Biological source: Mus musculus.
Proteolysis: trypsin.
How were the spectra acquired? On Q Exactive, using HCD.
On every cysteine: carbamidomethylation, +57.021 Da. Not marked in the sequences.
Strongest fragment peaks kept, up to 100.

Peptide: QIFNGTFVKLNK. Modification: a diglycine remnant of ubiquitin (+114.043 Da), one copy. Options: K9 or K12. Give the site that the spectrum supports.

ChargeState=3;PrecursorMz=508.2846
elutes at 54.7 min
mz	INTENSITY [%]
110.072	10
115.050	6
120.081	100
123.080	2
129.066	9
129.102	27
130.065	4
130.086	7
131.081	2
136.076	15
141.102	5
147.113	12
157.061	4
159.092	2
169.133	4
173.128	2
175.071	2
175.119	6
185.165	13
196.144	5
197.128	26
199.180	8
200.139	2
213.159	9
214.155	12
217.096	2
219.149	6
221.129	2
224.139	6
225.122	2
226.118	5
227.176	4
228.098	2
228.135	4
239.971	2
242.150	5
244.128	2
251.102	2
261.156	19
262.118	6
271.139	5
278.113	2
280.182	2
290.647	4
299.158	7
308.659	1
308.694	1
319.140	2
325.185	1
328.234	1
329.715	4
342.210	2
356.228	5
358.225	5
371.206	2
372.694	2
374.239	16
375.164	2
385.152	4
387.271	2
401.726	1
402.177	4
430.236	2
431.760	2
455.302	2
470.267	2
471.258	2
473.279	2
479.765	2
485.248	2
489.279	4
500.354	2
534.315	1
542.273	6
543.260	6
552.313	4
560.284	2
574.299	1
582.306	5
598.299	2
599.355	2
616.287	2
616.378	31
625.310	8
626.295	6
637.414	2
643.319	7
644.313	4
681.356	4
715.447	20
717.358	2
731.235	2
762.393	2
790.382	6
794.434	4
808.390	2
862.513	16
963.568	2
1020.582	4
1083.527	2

K9 is the site: QIFNGTFVK(+114.04)LNK. The evidence from y(1) at 147.113 and y(3) at 374.239 fits K9 and not K12.

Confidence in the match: almost certain
Marked peaks: 120.08 immonium F, 129.10 y(1)-H2O, 130.09 y(1)-NH3, 131.08 y(2)^2, 147.11 y(1), 200.14 internal LN-CO, 214.16 a(2), 224.14 b(2)-H2O, 225.12 b(2)-NH3, 228.14 internal LN, 242.15 b(2), 244.13 y(2)-NH3, 261.16 y(2), 262.12 internal FN, 308.69 y(4)^2, 319.14 internal FNG, 356.23 y(3)-H2O, 358.23 y(5)^2, 371.21 b(3)-H2O, 374.24 y(3), 431.76 y(6)^2, 473.28 y(7)-H2O^2, 485.25 b(4)-H2O, 489.28 internal FVK(+114.04), 542.27 b(5)-H2O, 543.26 b(5)-NH3, 560.28 b(5), 599.36 y(4)-NH3, 616.38 y(4), 643.32 b(6)-H2O, 715.45 y(5), 790.38 b(7)-H2O, 862.51 y(6), 963.57 y(7), 1020.58 y(8)